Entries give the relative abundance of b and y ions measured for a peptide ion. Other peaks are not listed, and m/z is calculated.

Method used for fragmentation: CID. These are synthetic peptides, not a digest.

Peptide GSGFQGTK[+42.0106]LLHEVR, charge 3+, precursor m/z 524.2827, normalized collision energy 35
(270.65;2) (y4++)
(274.19;6) (y2+)
(327.19;2) (y5++)
(349.15;8) (b4+)
(383.73;3) (y6++)
(403.23;2) (y3+)
(459.74;5) (b9++)
(468.78;6) (y7++)
(477.21;8) (b5+)
(540.29;4) (y4+)
(547.82;100) (y9++)
(611.85;82) (y10++)
(649.33;3) (b12++)
(653.37;2) (y5+)
(685.38;14) (y11++)
(713.89;50) (y12++)
(766.46;2) (y6+)

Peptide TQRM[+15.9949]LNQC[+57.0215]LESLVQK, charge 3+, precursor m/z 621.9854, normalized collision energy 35
(230.11;6) (b2+)
(244.17;10) (y4++)
(275.17;8) (y2+)
(323.67;1) (b5++)
(352.20;3) (y6++)
(374.24;15) (y3+)
(380.69;10) (b6++)
(386.21;13) (b3+)
(408.74;7) (y7++)
(444.72;41) (b7++)
(487.32;14) (y4+)
(488.76;25) (y8++)
(524.74;49) (b8++)
(533.25;13) (b4+)
(552.79;15) (y9++)
(574.36;51) (y5+)
(581.28;42) (b9++)
(609.81;28) (y10++)
(646.33;44) (b5+)
(666.35;4) (y11++)
(689.32;14) (b11++)
(703.40;100) (y6+)
(739.87;11) (y12++)
(745.86;15) (b12++)
(760.38;31) (b6+)
(795.39;28) (b13++)
(816.48;79) (y7+)
(817.92;54) (y13++)
(859.42;35) (b14++)
(881.95;4) (y14++)
(888.44;14) (b7+)
(976.51;41) (y8+)
(1048.47;3) (b8+)
(1104.57;7) (y9+)
(1218.61;1) (y10+)

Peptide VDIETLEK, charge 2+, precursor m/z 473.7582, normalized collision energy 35
(147.11;1) (y1+)
(215.10;30) (b2+)
(276.16;3) (y2+)
(328.19;6) (b3+)
(366.71;10) (y6++)
(389.24;2) (y3+)
(457.23;5) (b4+)
(490.29;14) (y4+)
(558.28;1) (b5+)
(619.33;40) (y5+)
(671.36;2) (b6+)
(732.41;100) (y6+)
(800.40;4) (b7+)
(847.44;23) (y7+)

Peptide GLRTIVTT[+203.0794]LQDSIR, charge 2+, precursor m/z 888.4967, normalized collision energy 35
(288.20;2) (y2+)
(327.21;5) (b3+)
(375.24;60) (y3+)
(428.26;1) (b4+)
(490.26;3) (y4+)
(579.84;1) (b9++)
(618.32;3) (y5+)
(640.41;5) (b6+)
(701.38;2) (b11++)
(731.40;7) (y6+)
(741.46;4) (b7+)
(801.44;1) (b13++)
(803.44;6) (y12++)
(859.99;6) (y13++)
(1035.53;3) (y7+)
(1045.59;5) (b8+)
(1136.58;5) (y8+)
(1235.65;7) (y9+)
(1286.73;5) (b10+)
(1348.73;11) (y10+)
(1401.76;100) (b11+)
(1449.78;21) (y11+)
(1488.79;5) (b12+)
(1601.87;12) (b13+)

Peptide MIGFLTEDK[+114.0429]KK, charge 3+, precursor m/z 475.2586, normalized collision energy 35
(245.13;5) (b2+)
(431.74;1) (y6++)
(488.28;2) (y7++)
(561.81;1) (y8++)
(562.31;1) (b5+)
(590.32;100) (y9++)
(646.86;16) (y10++)

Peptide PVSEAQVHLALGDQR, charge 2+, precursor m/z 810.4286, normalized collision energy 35
(284.16;2) (b3+)
(303.18;54) (y2+)
(413.20;5) (b4+)
(418.20;2) (y3+)
(475.23;17) (y4+)
(484.24;5) (b5+)
(504.78;7) (y9++)
(568.81;1) (y10++)
(588.31;22) (y5+)
(604.33;7) (y11++)
(612.30;14) (b6+)
(659.35;52) (y6+)
(668.85;6) (y12++)
(711.37;18) (b7+)
(712.37;49) (y13++)
(723.37;2) (b14++)
(761.90;7) (y14++)
(772.43;35) (y7+)
(848.43;23) (b8+)
(909.49;100) (y8+)
(961.51;36) (b9+)
(1008.56;38) (y9+)
(1032.55;25) (b10+)
(1136.62;22) (y10+)
(1145.63;29) (b11+)
(1202.65;4) (b12+)
(1207.65;15) (y11+)
(1317.68;63) (b13+)
(1336.70;3) (y12+)
(1423.73;7) (y13+)
(1445.74;4) (b14+)

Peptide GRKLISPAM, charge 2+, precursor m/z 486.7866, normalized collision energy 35
(150.06;4) (y1+)
(214.13;3) (b2+)
(221.10;8) (y2+)
(318.15;48) (y3+)
(328.22;1) (b6++)
(342.22;4) (b3+)
(376.74;11) (b7++)
(405.18;33) (y4+)
(412.26;100) (b8++)
(455.31;11) (b4+)
(458.28;8) (y8++)
(568.39;58) (b5+)
(655.42;51) (b6+)
(752.48;1) (b7+)
(759.44;2) (y7+)
(823.51;10) (b8+)

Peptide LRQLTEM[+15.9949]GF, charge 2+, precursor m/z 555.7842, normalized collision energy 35
(166.09;8) (y1+)
(223.11;27) (y2+)
(270.19;15) (b2+)
(306.70;2) (b5++)
(370.14;42) (y3+)
(371.22;5) (b6++)
(398.25;8) (b3+)
(444.73;21) (b7++)
(473.24;100) (b8++)
(499.19;26) (y4+)
(511.34;83) (b4+)
(600.23;51) (y5+)
(612.38;57) (b5+)
(713.32;6) (y6+)
(741.43;49) (b6+)
(841.38;23) (y7+)
(888.46;51) (b7+)
(945.48;29) (b8+)